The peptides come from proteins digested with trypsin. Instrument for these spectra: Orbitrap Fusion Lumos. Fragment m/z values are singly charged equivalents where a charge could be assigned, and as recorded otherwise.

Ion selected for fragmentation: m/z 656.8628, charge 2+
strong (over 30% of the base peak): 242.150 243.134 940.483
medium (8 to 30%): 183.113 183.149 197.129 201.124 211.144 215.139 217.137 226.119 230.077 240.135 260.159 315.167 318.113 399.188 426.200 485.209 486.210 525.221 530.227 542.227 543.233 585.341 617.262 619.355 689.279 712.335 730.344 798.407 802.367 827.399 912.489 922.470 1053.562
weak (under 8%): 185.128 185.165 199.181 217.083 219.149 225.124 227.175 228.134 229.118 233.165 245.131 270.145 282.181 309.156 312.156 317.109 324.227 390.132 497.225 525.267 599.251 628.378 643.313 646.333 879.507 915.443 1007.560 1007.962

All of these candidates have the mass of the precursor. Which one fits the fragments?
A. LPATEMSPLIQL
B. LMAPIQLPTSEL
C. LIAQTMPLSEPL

The answer is A. Totals of matched b and y ions: 8 for A, 1 for B and 1 for C.

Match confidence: 99%
Fragment matches: 260.16 [y2] | 211.14 [b2] | 282.18 [b3] | 643.31 [b6] | 730.34 [b7] | 827.40 [b8] | 940.48 [b9] | 1053.56 [b10] | 242.15 [y2-H2O] | 243.13 [y2-NH3] | 912.49 [y8-H2O] | 712.34 [b7-H2O] | 922.47 [b9-H2O] | 183.15 [a2] | 270.15 [internal-PAT] | 324.23 [internal-PLI] | 399.19 [internal-PATE] | 530.23 [internal-PATEM] | 617.26 [internal-PATEMS]